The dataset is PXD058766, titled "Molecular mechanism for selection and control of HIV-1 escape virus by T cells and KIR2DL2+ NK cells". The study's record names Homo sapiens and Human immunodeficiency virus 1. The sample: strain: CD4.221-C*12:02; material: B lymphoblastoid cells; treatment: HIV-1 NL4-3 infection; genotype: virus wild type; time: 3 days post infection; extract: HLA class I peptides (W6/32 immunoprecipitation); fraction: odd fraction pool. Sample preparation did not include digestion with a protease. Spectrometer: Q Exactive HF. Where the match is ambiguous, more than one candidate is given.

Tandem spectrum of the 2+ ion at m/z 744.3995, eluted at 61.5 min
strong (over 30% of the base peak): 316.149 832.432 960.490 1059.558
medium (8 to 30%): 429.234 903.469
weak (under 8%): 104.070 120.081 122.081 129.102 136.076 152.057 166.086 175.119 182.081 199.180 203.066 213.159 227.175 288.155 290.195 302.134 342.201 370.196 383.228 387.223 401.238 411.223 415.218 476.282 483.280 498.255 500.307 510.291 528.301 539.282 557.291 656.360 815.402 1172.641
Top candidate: SDLLVGAPMQSTIR
P(correct): 99%
Next best: none in contention
Monoisotopic mass: 1486.7814 Da | Precursor mass error: +2.1 ppm | Intensity explained: 88% | Cleavages seen: 8 of 13 | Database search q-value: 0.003 | Species: Homo sapiens | Stretches of unproven order: S1-D2, P8-Q10, S11-I13
Ions assigned: [(175.119, "y1"), (199.180, "int LL-CO"), (203.066, "b2"), (213.159, "int LV"), (227.175, "int LL"), (288.155, "a3"), (316.149, "b3"), (342.201, "int DLL"), (401.238, "a4"), (411.223, "b4-H2O"), (429.234, "b4"), (476.282, "y4"), (500.307, "a5"), (510.291, "b5-H2O"), (528.301, "b5"), (656.360, "b7"), (815.402, "y7-NH3"), (832.432, "y7"), (903.469, "y8"), (960.490, "y9"), (1059.558, "y10"), (1172.641, "y11")]